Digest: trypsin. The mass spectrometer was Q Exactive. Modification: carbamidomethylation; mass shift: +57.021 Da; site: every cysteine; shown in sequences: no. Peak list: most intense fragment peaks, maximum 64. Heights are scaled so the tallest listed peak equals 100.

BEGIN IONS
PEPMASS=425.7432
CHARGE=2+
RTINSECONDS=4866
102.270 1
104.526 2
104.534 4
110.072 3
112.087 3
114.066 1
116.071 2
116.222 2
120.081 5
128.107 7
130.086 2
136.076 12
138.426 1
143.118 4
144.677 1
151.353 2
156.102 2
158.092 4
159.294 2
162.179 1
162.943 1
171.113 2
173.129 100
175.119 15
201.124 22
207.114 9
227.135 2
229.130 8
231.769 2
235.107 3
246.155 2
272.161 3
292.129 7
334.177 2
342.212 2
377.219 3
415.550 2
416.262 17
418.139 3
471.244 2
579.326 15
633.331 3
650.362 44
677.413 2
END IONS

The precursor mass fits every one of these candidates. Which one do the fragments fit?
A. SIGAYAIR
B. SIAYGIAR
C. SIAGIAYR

Option B.

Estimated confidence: 99%
Explained peaks: 175.119 [y1] | 246.155 [y2] | 416.262 [y4] | 579.326 [y5] | 650.362 [y6] | 201.124 [b2] | 272.161 [b3] | 158.092 [y1-17] | 229.130 [y2-17] | 342.212 [y3-17] | 633.331 [y6-17] | 173.129 [a2] | 143.118 [int GI-28] | 171.113 [int GI] | 207.114 [int AY-28] | 235.107 [int AY] | 292.129 [int AYG] | 334.177 [int YGI] | 112.087 [Imm-R-17] | 136.076 [Imm-Y]